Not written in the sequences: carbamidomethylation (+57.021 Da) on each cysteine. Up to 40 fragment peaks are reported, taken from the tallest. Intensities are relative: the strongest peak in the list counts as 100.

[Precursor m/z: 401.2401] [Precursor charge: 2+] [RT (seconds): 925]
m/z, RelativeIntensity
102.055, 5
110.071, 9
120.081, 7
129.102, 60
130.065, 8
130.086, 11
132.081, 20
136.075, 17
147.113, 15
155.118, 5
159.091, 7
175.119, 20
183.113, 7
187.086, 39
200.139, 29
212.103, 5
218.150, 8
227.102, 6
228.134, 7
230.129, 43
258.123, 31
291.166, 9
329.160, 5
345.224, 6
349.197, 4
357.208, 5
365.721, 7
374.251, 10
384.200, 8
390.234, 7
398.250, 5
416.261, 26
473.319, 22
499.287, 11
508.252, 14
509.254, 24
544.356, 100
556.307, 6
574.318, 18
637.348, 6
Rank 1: WAAVRAK
Est. probability: 98%
Monoisotopic mass: 800.4657 Da; Error: -0.1 ppm; Organism: Homo sapiens; Neutral mass: 800.466 Da
Identified fragments:
147.113: y1
218.150: y2
374.251: y3
473.319: y4
544.356: y5
258.123: b2
329.160: b3
129.102: y1-18
130.086: y1-17
200.139: y2-18
230.129: a2
398.250: int(AAVR)
159.091: imm W

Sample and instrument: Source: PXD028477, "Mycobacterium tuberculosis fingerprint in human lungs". Organisms in this study: Homo sapiens and Mycobacterium tuberculosis H37Rv. Sample details: material: exhaled breath condensate; extract: total protein, trypsin digest. Protein cleavage by trypsin. Acquisition instrument: Q Exactive HF-X.